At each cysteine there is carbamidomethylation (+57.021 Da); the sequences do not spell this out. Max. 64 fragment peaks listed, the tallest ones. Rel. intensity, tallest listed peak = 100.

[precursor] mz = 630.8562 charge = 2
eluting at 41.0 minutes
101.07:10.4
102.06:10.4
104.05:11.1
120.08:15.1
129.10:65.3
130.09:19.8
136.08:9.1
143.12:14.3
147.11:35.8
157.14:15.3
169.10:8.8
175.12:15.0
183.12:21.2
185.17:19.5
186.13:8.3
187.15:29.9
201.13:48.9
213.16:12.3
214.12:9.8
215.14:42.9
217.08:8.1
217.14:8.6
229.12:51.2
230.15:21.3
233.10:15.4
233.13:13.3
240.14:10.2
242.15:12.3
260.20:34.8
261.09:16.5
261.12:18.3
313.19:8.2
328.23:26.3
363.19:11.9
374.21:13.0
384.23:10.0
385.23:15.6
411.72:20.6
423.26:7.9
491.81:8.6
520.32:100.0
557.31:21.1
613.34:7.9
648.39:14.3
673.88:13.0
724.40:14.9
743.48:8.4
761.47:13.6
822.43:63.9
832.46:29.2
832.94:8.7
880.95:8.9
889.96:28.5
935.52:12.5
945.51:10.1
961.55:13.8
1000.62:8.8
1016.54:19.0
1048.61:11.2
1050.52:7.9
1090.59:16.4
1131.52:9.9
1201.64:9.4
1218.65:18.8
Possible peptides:
1. MEEKELQLLK (confidence 90%)
Precursor mass error: +14.5 ppm
Matched intensity: 12%
Bonds covered: 3 of 9
Fragment annotation:
* 147.11 = y1
* 260.20 = y2
* 130.09 = y1-NH3
* 261.09 = b2
* 233.10 = a2
* 104.05 = imm M
* 1000.62 = y8
* 491.81 = y8-H2O²⁺

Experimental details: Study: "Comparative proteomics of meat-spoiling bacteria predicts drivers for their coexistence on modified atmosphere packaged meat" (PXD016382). Sample details: material: bacterial cells; medium: meat simulation medium; time: exponential growth phase. Digestion was done with trypsin. Fragment spectra were generated by HCD and measured on Q Exactive HF-X.